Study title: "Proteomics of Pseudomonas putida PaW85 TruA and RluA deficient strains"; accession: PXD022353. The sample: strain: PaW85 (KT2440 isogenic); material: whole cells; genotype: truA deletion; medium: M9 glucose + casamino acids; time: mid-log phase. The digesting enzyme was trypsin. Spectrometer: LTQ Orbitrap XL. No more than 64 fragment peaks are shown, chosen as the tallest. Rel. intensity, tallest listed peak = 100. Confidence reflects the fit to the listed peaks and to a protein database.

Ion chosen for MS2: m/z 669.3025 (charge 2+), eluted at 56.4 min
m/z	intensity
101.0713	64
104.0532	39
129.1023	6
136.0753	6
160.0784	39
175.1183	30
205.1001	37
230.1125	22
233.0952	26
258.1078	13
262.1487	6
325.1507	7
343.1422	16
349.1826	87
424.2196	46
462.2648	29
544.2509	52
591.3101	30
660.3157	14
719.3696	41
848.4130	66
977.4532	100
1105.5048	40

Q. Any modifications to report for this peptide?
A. No modifications to list.

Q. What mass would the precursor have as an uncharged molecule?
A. From (m/z − 1.00728) × 2 we get 1336.590 Da.

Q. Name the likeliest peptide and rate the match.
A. MTQEEQEISSR (prob. 0.99)

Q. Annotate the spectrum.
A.
- imm Q, 101.07
- imm M, 104.05
- y(1), 175.12
- a(2), 205.10
- TQ internal, 230.11
- b(2), 233.10
- QE internal, 258.11
- y(2), 262.15
- b(3)-H2O, 343.14
- y(3), 349.18
- y(4), 462.26
- y(9)-H2O 2+, 544.25
- y(5), 591.31
- y(6), 719.37
- y(7), 848.41
- y(8), 977.45
- y(9), 1105.50

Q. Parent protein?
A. Zeta toxin domain-containing protein (PP_2343, Q88KE7), residues 1 to 11.

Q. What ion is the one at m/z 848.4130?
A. The ion y(7) gives the peak at m/z 848.4130; it corresponds to the last 7 residues (EQEISSR), charge 1+.

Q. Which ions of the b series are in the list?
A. b2.

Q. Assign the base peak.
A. Ion y(8) is the peak at m/z 977.4532: the last 8 residues (EEQEISSR), charge 1+.